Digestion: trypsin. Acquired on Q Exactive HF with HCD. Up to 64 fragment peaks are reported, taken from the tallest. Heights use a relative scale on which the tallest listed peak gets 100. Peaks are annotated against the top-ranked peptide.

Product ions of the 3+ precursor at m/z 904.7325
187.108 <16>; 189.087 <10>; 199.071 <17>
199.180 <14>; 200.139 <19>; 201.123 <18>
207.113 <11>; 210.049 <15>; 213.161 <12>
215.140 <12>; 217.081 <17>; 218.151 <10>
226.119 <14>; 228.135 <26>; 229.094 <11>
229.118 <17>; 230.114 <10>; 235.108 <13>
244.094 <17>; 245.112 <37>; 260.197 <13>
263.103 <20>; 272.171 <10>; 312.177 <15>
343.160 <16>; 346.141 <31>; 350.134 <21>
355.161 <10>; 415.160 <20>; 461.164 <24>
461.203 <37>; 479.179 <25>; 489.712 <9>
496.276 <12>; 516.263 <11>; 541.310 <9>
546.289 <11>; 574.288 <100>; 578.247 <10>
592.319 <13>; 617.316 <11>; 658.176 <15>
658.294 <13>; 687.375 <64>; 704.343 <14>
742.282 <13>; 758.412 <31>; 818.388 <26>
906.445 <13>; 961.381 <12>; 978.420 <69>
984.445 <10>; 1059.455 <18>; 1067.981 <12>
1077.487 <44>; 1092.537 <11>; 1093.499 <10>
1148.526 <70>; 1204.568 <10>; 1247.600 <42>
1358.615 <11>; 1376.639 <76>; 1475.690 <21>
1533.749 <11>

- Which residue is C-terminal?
  Arginine (R).

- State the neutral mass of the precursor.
  Applying (m/z − 1.00728) × 3 yields 2711.176 Da.

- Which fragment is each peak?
  312.177: y2
516.263: y4
617.316: y5
704.343: y6
818.388: y7
978.420: y8
489.712: y8++
1077.487: y9
1148.526: y10
1247.600: y11
1376.639: y12
1475.690: y13
1067.981: y19++
217.081: b2
479.179: b4
578.247: b5
961.381: y8-NH3
1358.615: y12-H2O
1059.455: y19-NH3++
199.071: b2-H2O
346.141: b3-H2O
461.164: b4-H2O
189.087: a2
201.123: VE-CO internal
207.113: SF-CO internal
229.094: NN internal
229.118: VE internal
235.108: SF internal
244.094: NE internal
263.103: FD internal
343.160: NVE internal
350.134: SFD internal

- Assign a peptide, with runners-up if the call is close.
  ESFDVGMNENNVEVAVC[Carbamidomethyl]NSTGFHR 99%